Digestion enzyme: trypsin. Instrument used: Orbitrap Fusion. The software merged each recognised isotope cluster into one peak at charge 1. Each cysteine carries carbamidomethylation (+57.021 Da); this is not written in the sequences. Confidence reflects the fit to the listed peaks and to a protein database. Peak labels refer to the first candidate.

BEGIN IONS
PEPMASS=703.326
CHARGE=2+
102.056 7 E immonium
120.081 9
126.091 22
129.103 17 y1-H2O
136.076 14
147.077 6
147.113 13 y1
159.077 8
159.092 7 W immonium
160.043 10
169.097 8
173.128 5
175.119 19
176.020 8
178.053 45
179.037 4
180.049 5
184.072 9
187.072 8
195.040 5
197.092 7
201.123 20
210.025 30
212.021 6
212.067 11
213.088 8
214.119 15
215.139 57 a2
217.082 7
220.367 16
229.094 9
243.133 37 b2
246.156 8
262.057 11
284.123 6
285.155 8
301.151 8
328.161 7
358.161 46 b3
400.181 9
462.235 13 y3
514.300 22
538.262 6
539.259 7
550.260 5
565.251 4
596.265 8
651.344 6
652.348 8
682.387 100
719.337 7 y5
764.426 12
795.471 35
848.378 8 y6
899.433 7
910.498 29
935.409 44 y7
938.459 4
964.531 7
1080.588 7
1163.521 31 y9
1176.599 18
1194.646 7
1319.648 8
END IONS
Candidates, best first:
- LEDISEEQWEK: 99%
Molecular formula: C61H92N14O24
Theoretical neutral mass: 1404.6409 Da